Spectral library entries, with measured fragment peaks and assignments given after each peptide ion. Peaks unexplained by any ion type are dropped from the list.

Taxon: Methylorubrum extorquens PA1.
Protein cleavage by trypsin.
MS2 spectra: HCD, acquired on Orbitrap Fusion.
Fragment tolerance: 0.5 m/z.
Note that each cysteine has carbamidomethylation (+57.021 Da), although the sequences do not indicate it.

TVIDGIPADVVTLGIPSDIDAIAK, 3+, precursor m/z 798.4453
173.07 47 a2
201.15 41 b2
402.31 7 y4
465.44 53 y9++
468.26 21 b5-H2O
486.34 23 b5
581.29 14 b6-H2O
599.37 32 b6
600.40 11 b6 M+1
678.44 11 b7-H2O
696.50 8 b7
832.46 9 y8
849.60 5 y17++
882.52 10 b9
883.51 5 b9 M+1
911.59 6 y9-H2O
929.56 100 y9
930.59 68 y9 M+1
963.64 4 b10-H2O
981.59 7 b10
982.57 5 b10 M+1
1042.75 7 y10
1099.60 24 y11
1100.71 17 y11 M+1
Reliability: confident

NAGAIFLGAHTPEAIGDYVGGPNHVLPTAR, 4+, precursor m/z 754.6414
158.10 43 a2
175.08 8 y1
186.02 36 b2
243.12 35 b3
286.19 8 a4
314.12 26 b4
427.19 11 b5
444.27 41 y4
502.85 8 y9++
531.38 18 y10++
540.42 8 y5-NH3
557.25 14 y5 or b6-NH3
560.01 44 y11++
609.61 16 y12++
691.02 14 y13++
777.29 41 y15++ or y23+++
864.02 95 y25+++
901.75 50 y26+++
933.73 10 y18++
944.49 62 y28+++
967.85 7 y29+++
982.29 100 y19++
1004.57 8 y9
1032.79 44 y20++
1061.56 14 y10
1101.43 20 y21++ or y11-NH3
1118.68 22 y11
1119.68 17 y11 M+1
Reliability: confident